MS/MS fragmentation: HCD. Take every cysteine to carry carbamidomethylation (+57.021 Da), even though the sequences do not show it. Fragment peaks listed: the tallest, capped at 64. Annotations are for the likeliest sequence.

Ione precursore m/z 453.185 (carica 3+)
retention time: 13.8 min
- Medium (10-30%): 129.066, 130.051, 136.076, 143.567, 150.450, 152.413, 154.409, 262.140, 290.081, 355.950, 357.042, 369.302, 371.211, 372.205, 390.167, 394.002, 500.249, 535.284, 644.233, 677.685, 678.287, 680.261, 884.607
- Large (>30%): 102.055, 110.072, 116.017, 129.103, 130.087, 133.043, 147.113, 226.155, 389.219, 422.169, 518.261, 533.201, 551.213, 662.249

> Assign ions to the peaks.
147.113 y1 +K, 262.140 y2 +D, 422.169 y3 +C, 551.213 y4 +E, 680.261 y5 +E, 226.155 b2 +KP, 389.219 b3 +Y, 518.261 b4 +E, 678.287 b5 +C, 129.103 y1-H2O, 130.087 y1-NH3, 533.201 y4-H2O, 662.249 y5-H2O, 371.211 b3-H2O, 500.249 b4-H2O, 290.081 internal-EC, 390.167 internal-PYE, 102.055 imm. E, 133.043 imm. C(cam), 136.076 imm. Y

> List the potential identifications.
* KPYECEECDK [secure]

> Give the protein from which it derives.
Zinc finger protein 28 (ZNF28, P17035), residues 297 to 306 (shared; other genes: 2).

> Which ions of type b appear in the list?
b2, b3, b4 and b5.

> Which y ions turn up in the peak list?
y1, y2, y3, y4 and y5.

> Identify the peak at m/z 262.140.
The peak at m/z 262.140 belongs to y2, i.e. the last 2 residues (DK), charge 1+.